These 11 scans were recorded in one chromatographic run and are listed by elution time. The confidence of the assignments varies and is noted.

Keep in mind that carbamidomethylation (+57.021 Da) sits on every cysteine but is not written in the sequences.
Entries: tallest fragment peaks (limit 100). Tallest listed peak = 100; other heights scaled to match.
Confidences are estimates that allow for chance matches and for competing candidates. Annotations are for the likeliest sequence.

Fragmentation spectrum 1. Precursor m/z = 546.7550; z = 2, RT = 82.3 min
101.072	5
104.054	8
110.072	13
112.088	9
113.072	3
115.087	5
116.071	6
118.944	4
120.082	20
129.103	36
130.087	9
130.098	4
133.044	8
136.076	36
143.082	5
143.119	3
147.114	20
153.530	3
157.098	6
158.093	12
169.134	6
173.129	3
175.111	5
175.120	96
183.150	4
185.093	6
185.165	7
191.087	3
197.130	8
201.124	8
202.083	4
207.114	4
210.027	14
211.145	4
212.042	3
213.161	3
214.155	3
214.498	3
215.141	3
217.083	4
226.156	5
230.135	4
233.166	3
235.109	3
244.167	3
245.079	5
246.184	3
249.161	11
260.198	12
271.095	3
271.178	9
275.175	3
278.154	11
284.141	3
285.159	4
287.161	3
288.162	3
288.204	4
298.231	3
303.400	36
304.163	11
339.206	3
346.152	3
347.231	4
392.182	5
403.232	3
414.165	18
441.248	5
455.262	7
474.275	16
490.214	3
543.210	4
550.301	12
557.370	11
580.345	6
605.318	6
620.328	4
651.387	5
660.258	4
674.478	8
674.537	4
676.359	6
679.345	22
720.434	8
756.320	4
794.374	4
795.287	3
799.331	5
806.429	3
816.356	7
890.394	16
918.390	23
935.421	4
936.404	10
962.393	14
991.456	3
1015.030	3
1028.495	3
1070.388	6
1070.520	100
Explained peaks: immonium R-NH3 (112.09), immonium F (120.08), immonium Y (136.08), y1-NH3 (158.09), y1 (175.12), a2 (249.16), y2 (304.16), y3 (403.23), b3 (414.17), y7 2+ (490.21), b4 (543.21), y4 (550.30), y5 (679.35), y6-NH3 (799.33), y6 (816.36), a7 (890.39), b7 (918.39), y7-NH3 (962.39)
Peptide call: IYDEFVER with a sodium ion in place of a proton (+21.982 Da); the site is not settled
Confidence in the match: fairly high
Also possible: none in contention
Measured neutral mass: 1091.495 Da

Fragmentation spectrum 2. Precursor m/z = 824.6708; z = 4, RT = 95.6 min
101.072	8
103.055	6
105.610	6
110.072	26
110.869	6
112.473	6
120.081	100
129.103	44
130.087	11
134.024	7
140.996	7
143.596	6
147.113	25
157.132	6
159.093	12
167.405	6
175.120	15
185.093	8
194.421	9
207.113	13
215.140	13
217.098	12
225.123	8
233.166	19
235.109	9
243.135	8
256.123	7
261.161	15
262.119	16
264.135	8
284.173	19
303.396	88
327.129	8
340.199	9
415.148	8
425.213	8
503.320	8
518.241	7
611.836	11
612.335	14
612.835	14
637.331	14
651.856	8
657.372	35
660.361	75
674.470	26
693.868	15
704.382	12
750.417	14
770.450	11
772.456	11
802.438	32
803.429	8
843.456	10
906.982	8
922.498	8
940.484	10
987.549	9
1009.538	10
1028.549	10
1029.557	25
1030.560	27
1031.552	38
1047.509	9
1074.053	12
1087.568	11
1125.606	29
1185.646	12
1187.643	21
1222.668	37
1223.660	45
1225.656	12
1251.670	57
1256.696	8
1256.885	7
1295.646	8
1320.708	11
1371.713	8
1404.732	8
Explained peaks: immonium Q (101.07), immonium H (110.07), immonium F (120.08), y1-H2O (129.10), y1-NH3 (130.09), y1 (147.11), immonium W (159.09), b2 (262.12), internal PSDD (415.15), y4 (503.32), b10 2+ (518.24), y7 (802.44), y15 2+ (843.46), y9 (1031.55), y18 2+ (1074.05), b12 (1295.65), y12 (1371.71)
Peptide call: FNGGGHINHTIFWQNLSPN[+0.9840]KTQPSDDLKK isolated at M+1
Confidence in the match: low
Also possible: FNGGGHINHTIFWQNLSPNKTQPSDDLKK isolated at M+2 [very low]; FNGGGHINHTIFWQN[+0.9840]LSPNKTQPSDDLKK isolated at M+1 [very low]
Deamidation and a 13C precursor both add about 1 Da.
Measured neutral mass: 3294.654 Da (M+1 peak)

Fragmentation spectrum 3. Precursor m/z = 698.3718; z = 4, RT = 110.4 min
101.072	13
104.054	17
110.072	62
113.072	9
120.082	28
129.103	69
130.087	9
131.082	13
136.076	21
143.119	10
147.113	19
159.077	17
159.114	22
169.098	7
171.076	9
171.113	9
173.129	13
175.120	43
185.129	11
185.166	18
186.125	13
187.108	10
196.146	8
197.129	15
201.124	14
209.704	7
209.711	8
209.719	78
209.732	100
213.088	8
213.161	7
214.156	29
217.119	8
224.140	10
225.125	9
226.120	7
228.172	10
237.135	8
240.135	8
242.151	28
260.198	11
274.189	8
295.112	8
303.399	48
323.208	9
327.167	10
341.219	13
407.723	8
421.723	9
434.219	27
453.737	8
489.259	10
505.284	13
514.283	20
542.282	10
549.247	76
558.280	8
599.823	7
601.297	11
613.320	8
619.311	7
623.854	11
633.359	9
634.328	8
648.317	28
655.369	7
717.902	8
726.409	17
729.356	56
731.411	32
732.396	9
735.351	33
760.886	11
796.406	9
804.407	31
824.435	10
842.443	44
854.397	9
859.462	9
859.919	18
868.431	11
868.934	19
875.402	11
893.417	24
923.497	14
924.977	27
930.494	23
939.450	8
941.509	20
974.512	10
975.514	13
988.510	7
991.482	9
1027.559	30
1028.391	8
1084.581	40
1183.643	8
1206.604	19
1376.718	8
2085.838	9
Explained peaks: immonium Q (101.07), immonium M (104.05), y1-H2O (129.10), y1-NH3 (130.09), a2 (131.08), y1 (147.11), b2 (159.08), y2 (260.20), b4-NH3 (327.17), internal QIV (341.22), b8 2+ (421.72), y4 (505.28), b6 (601.30), y5 (634.33), b7 (729.36), y14 2+ (760.89), y15 2+ (804.41), b8-H2O (824.44), b8 (842.44), y16-NH3 2+ (859.92), y16 2+ (868.43), y16 2+ M+1 (868.93), b9-H2O (923.50), y17 2+ (924.98), b9 (941.51), y18 2+ (974.51), y8 (991.48), y10 (1206.60), y12 (1376.72)
Peptide call: GTGKEQQIVIQSSGGLSKDEIENMIK isolated at M+1
Confidence in the match: high
Also possible: none in contention
Formula: C117H201N33O43S | Calculated mass: 2788.4277 Da | Measured neutral mass: 2789.458 Da (M+1 peak)

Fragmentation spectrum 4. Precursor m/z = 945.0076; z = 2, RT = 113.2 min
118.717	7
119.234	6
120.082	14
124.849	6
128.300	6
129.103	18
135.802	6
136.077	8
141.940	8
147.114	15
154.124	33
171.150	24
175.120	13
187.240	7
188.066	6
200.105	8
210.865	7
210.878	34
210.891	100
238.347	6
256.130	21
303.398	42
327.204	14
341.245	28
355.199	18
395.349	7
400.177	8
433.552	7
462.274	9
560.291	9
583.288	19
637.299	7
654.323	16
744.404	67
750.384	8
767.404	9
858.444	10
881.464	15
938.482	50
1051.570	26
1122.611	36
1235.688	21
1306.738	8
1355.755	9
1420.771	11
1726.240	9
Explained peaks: y1 (175.12), b2 (256.13), a3 (327.20), b3 (355.20), b6 (583.29), b7-NH3 (637.30), b7 (654.32), y8 (744.40), b8-NH3 (750.38), b8 (767.40), y9 (881.46), y10 (938.48), y11 (1051.57), y12 (1122.61), y13 (1235.69), y14 (1306.74), b14 (1355.76), y16 (1420.77)
Peptide call: [+27.9949]-LNVNGGAIALGHPLGASGSR
Confidence in the match: medium
Also possible: none in contention
Measured neutral mass: 1888.001 Da

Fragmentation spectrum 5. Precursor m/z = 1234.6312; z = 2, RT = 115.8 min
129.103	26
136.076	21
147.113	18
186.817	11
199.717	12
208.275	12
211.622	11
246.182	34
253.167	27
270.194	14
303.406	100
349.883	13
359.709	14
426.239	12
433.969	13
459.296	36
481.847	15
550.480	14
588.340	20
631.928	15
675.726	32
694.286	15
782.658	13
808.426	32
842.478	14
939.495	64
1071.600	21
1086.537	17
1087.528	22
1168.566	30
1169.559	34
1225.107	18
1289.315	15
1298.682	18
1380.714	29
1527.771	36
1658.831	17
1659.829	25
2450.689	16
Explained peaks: y1-H2O (129.10), immonium Y (136.08), y1 (147.11), y2 (246.18), b2-NH3 (253.17), b2 (270.19), internal PTVQ (426.24), y5 (459.30), y6 (588.34), y8 (808.43), b8 (939.50), y10 (1086.54), b11 (1168.57), parent-NH3 2+ (1225.11), y12 (1298.68), b13 (1380.71), b15 (1658.83), b15 M+1 (1659.83)
Peptide call: IRPTVQEDGGDIVFMGYEGGVVK isolated at M+2
Confidence in the match: fairly high
Also possible: none in contention
Formula: C109H172N28O35S | Calculated mass: 2465.2261 Da | Measured neutral mass: 2467.248 Da (M+2 peak)

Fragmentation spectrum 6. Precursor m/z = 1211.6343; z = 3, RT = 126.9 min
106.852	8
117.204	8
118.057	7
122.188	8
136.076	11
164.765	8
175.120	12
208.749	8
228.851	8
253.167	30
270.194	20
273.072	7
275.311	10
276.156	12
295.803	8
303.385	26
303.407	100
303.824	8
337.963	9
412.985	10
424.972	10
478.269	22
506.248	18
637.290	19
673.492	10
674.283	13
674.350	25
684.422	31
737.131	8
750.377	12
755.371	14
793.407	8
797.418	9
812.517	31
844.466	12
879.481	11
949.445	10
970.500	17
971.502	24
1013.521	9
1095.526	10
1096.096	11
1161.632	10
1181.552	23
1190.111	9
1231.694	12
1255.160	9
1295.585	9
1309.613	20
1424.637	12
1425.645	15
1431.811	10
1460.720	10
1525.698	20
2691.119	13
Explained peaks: immonium Y (136.08), b3-H2O 2+ (175.12), b2-NH3 (253.17), b2 (270.19), y2 (276.16), y4 (506.25), y5 (637.29), b6 (684.42), y6 (750.38), b7 (812.52), b17 2+ (879.48), y10 (1181.55), y12 (1309.61), y13 (1424.64), y13 M+1 (1425.65), y14 (1525.70)
Peptide call: LRPAFVKPYGTVTAANASFLTDGASACIIMTEEK isolated at M+3
Confidence in the match: low
Also possible: LRPAFVKPYGTVTAAN[+0.9840]ASFLTDGASACIIMTEEK isolated at M+2 [low]
Deamidation and a 13C precursor both add about 1 Da.
Measured neutral mass: 3631.881 Da (M+3 peak)

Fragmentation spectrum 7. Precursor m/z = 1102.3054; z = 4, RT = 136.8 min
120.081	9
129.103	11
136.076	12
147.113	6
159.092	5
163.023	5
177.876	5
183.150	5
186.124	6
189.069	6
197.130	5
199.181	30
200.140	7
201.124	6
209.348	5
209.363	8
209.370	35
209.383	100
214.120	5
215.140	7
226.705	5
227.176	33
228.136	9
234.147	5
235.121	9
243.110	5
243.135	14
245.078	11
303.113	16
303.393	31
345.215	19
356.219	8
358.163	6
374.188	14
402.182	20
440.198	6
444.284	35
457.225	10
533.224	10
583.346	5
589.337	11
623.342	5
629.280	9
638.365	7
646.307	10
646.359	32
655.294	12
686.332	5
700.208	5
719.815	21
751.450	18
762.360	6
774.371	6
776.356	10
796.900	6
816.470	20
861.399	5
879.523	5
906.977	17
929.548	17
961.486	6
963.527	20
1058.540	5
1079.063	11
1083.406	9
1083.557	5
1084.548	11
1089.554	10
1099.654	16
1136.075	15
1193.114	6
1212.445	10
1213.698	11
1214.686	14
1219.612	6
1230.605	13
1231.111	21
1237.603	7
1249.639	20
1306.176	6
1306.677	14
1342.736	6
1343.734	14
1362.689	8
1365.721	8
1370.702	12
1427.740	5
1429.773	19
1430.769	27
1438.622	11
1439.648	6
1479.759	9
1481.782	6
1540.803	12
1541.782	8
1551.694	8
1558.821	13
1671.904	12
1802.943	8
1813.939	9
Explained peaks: immonium F (120.08), y1-H2O (129.10), immonium Y (136.08), y1 (147.11), a2 (199.18), b2 (227.18), y2 (234.15), internal ELI (356.22), internal DEL (358.16), y4 (444.28), y6 (638.37), b11 2+ (655.29), b12 2+ (719.82), y7 (751.45), b13 2+ (776.36), y17 2+ (906.98), y9 (963.53), y21 2+ (1136.08), y23 2+ (1249.64), y24 2+ (1306.18), y24 2+ M+1 (1306.68), y13 (1365.72), y25 2+ (1370.70), b12 (1438.62), y14 (1479.76), b13 (1551.69)
Peptide call: ILSADKNCEYDELIEINLDTLEPHVNGPFTPDLGHPISK isolated at M+2
Confidence in the match: fairly high
Also possible: none in contention
Formula: C195H303N49O65S | Calculated mass: 4403.1631 Da | Measured neutral mass: 4405.192 Da (M+2 peak)

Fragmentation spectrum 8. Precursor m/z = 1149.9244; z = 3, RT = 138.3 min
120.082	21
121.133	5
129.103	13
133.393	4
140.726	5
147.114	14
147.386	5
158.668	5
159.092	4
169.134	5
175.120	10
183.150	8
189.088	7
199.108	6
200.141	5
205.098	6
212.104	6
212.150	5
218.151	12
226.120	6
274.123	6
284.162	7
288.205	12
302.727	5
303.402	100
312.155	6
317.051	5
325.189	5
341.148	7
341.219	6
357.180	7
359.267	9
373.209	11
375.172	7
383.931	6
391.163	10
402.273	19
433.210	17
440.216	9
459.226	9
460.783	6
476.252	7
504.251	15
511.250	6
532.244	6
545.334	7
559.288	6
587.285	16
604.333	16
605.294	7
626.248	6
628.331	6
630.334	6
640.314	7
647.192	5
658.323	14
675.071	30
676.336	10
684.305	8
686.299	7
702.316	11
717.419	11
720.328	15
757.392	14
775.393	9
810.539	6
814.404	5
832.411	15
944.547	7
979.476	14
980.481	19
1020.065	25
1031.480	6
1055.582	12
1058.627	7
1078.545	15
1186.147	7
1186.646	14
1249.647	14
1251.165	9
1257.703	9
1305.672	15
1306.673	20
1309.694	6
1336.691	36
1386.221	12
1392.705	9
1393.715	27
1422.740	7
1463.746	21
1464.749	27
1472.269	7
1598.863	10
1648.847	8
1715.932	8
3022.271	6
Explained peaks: immonium F (120.08), y1-H2O (129.10), y1 (147.11), y2-H2O (200.14), b2 (205.10), y2 (218.15), internal PNI (325.19), internal LNL (341.22), internal GLDA (357.18), internal EGGF (391.16), y4 (402.27), b4 (433.21), internal SNKE (459.23), a5 (476.25), b5 (504.25), b6-H2O (587.29), y6 (604.33), b6 (605.29), b7-H2O (658.32), b7 (676.34), y7 (717.42), b8-H2O (757.39), b8 (775.39), b9-H2O (814.40), b9 (832.41), y9 (944.55), y19 2+ (1020.07), y20 2+ (1055.58), y23 2+ (1186.15), y23 2+ M+1 (1186.65), y12 (1257.70), y26 2+ (1336.69), y27 2+ (1386.22), y29-NH3 2+ (1463.75), y29 2+ (1472.27)
Peptide call: FGLDATAVGDEGGFAPNIQSNKEALNLISDAIAK isolated at M+1
Confidence in the match: high
Also possible: none in contention
Formula: C151H240N40O52 | Calculated mass: 3445.7365 Da | Measured neutral mass: 3446.751 Da (M+1 peak)

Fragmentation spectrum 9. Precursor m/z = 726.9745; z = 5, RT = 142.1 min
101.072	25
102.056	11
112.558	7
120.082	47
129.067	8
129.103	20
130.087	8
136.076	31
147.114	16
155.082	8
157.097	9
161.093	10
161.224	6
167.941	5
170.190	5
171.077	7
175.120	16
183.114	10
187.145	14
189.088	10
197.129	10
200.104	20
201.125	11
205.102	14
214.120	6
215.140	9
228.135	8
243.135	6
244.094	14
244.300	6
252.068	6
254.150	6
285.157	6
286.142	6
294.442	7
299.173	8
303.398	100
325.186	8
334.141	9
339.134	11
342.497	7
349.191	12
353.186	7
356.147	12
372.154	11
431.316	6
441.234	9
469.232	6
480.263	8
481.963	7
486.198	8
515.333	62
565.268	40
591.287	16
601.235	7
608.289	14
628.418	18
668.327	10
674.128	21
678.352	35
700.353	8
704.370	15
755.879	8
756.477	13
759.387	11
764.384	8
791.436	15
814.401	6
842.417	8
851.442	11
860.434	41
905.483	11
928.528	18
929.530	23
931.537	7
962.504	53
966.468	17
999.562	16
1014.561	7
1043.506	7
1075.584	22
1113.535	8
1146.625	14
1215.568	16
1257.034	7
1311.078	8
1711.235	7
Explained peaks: immonium Q (101.07), immonium E (102.06), y1-H2O (129.10), y1-NH3 (130.09), y1 (147.11), a2 (205.10), internal IGN (285.16), internal STP (286.14), internal AQV (299.17), y3 (349.19), internal PEE (356.15), internal GDQA (372.15), internal PEEI (469.23), y5 (565.27), b11 2+ (608.29), internal PEEIAQ (668.33), y6 (678.35), b13 2+ (700.35), b7 (759.39), b14 2+ (764.38), y7 (791.44), b8-H2O (842.42), b8 (860.43), y8 (905.48), y9 (962.50), y10 (1075.58), y11 (1146.63), b11 (1215.57)
Peptide call: TMSRPVSTPEEIAQVATISANGDQAIGNLISEAMK isolated at M+1
Confidence in the match: medium
Also possible: TMSRPVSTPEEIAQVATISAN[+0.9840]GDQAIGNLISEAMK [very low]
Deamidation and a 13C precursor both add about 1 Da.
Measured neutral mass: 3629.836 Da (M+1 peak)

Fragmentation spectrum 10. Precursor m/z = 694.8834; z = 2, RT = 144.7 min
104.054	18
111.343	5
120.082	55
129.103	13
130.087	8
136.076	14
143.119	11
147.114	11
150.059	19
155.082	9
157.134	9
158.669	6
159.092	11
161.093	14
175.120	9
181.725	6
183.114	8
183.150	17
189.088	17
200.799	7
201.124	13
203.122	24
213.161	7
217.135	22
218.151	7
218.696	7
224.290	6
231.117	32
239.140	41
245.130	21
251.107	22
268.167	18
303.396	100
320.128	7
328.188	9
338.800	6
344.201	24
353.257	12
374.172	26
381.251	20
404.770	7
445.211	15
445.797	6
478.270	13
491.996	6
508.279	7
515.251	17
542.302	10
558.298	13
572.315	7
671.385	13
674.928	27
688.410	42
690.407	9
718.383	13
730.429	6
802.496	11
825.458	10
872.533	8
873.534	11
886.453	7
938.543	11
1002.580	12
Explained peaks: immonium M (104.05), y1 (150.06), a2 (203.12), b2 (231.12), y2 (251.11), internal LPG (268.17), y3-H2O (320.13), internal LVD (328.19), b3 (344.20), internal LPGI (381.25), b5 (558.30), b6 (671.39), y7 (718.38), b8 (825.46), b9 (938.54)
Peptide call: MVLVDLPGIISTM
Confidence in the match: high
Also possible: none in contention
Formula: C62H109N13O18S2 | Calculated mass: 1387.7455 Da | Measured neutral mass: 1387.752 Da

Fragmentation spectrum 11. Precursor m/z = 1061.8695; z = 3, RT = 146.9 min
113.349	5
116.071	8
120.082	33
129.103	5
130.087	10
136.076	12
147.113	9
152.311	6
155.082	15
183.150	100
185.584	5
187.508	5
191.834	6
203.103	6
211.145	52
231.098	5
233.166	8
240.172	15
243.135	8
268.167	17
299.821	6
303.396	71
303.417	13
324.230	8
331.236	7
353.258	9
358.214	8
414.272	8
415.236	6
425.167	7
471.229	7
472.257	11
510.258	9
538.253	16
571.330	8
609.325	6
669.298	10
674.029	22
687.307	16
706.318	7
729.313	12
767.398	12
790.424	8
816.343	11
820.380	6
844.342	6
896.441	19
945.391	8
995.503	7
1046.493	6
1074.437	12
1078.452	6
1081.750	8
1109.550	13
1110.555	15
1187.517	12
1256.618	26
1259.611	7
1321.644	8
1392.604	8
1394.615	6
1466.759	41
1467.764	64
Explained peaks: immonium F (120.08), y1-H2O (129.10), y1-NH3 (130.09), immonium Y (136.08), y1 (147.11), a2 (203.10), b2 (231.10), internal GPI (268.17), internal PIL (324.23), y3 (331.24), internal PIF (358.21), internal IFGP (415.24), b4-H2O (425.17), internal PIME (471.23), internal PIFN (472.26), b5-H2O (538.25), internal PIFNV (571.33), y5 (609.33), b6-H2O (669.30), b6 (687.31), internal PIMEEE (729.31), y7 (767.40), y14 2+ (790.42), b7 (816.34), y8 (896.44), b8 (945.39), y9 (995.50), b9 (1074.44), y10 (1109.55), y10 M+1 (1110.56), b10 (1187.52), y11 (1256.62), y13 (1466.76), y13 M+1 (1467.76)
Peptide call: ETDPIMEEEIFGPILPIFNVESAYDAIK isolated at M+3
Confidence in the match: high
Also possible: none in contention
Formula: C146H222N30O47S | Calculated mass: 3179.5624 Da | Measured neutral mass: 3182.587 Da (M+3 peak)

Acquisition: Sample organism: Drosophila melanogaster. Digest: trypsin. Fragmentation was carried out by HCD.